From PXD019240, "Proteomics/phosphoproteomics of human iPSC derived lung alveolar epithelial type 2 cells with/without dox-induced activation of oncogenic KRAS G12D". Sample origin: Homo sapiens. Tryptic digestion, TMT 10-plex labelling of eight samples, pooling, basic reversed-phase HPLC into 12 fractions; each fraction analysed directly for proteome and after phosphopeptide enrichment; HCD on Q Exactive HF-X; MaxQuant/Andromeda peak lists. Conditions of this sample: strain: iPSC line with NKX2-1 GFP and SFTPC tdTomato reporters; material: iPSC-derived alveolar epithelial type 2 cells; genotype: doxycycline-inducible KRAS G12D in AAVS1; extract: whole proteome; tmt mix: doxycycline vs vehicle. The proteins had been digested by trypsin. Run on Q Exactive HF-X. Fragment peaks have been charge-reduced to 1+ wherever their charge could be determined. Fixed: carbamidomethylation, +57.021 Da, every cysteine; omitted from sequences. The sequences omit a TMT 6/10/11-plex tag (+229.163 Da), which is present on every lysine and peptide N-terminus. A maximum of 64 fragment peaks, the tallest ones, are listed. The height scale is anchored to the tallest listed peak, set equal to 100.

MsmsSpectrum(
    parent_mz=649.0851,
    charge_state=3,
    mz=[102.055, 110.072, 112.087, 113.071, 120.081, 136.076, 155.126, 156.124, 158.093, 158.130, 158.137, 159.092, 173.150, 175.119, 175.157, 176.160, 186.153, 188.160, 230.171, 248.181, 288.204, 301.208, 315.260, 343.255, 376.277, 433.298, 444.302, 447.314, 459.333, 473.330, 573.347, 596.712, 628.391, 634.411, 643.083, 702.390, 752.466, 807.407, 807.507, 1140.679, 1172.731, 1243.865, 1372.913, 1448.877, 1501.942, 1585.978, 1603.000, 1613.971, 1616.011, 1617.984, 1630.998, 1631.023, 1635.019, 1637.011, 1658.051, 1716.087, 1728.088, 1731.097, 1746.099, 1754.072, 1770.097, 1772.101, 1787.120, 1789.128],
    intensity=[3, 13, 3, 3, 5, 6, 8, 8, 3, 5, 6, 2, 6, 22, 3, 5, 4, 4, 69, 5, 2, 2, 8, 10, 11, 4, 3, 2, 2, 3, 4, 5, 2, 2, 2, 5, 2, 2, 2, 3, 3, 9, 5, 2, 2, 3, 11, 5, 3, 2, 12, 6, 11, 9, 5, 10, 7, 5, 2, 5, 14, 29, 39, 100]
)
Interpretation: LTEELKKQIR (99%)
Molecular formula: C79[13C]12H160N19[15N]3O23; Theoretical neutral mass: 1944.2340 Da; Intensity explained: 30%; Bond coverage: 7 of 9; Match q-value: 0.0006; From protein: Acetyl-coenzyme A synthetase, cytoplasmic (ACSS2, Q9NR19); Position in protein: 627-636; Taxon: Homo sapiens; Precursor neutral mass: 1944.233 Da
Explained peaks:
102.055 → immonium E
112.087 → immonium R-NH3
158.093 → y1-NH3
175.119 → y1
230.171 → intact tag
288.204 → y2
315.260 → a1
343.255 → b1
444.302 → b2
573.347 → b3
643.083 → p-H2O+++
702.390 → b4
1172.731 → b6
1243.865 → y6
1372.913 → y7
1501.942 → y8
1585.978 → y9-NH3
1603.000 → y9
1658.051 → b8